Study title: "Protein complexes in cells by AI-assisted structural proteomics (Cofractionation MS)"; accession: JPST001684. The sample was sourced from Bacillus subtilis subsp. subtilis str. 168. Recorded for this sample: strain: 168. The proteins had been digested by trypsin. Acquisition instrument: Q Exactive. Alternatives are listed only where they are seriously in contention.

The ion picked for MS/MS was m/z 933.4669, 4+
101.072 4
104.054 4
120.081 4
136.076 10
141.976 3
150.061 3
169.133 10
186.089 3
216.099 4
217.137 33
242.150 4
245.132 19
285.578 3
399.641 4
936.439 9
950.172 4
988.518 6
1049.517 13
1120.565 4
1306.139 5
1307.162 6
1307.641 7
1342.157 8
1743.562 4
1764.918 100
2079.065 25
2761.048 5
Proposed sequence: IMLGAYDTAIAGGAESMSQVPMMGHVTRPNLALAEK
Certainty: 60%
Close rivals: none
Matched peaks:
101.072 4 Imm-Q
104.054 4 Imm-M
120.081 4 ?
136.076 10 Imm-Y
141.976 3 ?
150.061 3 ?
169.133 10 ?
186.089 3 ?
216.099 4 internal-SQ
217.137 33 a2
242.150 4 internal-LGA
245.132 19 b2
285.578 3 ?
399.641 4 ?
936.439 9 b9
950.172 4 ?
988.518 6 ?
1049.517 13 b10
1120.565 4 b11
1306.139 5 y25²⁺
1307.162 6 ?
1307.641 7 ?
1342.157 8 ?
1743.562 4 ?
1764.918 100 y16
2079.065 25 y19
2761.048 5 ?